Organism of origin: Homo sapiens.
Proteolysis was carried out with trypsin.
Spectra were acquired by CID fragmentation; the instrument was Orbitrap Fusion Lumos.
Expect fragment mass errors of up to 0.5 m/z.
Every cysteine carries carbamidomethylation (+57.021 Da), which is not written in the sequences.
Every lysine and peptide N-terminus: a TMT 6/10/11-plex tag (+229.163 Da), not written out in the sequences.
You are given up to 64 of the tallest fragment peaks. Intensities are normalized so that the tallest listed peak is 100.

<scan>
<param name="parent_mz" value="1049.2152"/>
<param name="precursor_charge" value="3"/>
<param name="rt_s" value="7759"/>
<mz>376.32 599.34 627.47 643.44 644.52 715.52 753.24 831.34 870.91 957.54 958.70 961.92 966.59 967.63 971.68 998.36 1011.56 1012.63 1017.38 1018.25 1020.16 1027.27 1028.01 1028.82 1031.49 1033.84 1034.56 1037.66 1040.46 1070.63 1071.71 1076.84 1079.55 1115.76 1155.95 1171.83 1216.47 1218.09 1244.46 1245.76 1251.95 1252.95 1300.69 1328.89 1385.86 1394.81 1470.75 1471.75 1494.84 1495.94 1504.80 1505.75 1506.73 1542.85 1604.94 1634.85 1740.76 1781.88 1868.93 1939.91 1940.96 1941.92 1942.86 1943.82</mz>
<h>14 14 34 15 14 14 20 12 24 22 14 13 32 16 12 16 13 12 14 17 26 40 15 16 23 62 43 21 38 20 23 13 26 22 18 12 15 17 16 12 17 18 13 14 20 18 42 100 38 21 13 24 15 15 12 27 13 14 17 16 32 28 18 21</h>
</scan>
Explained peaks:
y1 376.32
y6 966.59
y7 1079.55
y8 1216.47
y11 1504.80
y11^2 753.24
y23^2 1394.81
b4 643.44
b7 957.54
b8 1070.63
b9 1171.83
b10 1300.69
b12 1542.85
b17^2 1033.84
b23^2 or y23-H2O^2 1385.86
b7+i 958.70
y6+i 967.63
What it could be:
- QLGDNEAITQ[Deamidated]EIVGCAHLENYALK [40%]
- QLGDNEAITQEIVGCAHLENYALK with an M+1 precursor [30%]
- QLGDN[Deamidated]EAITQEIVGCAHLENYALK [25%]
Protein: Vacuolar protein sorting-associated protein VTA1 homolog (VTA1, Q9NP79)
Position in protein: 73-96
Species: Homo sapiens
Observed mass: 3144.624 Da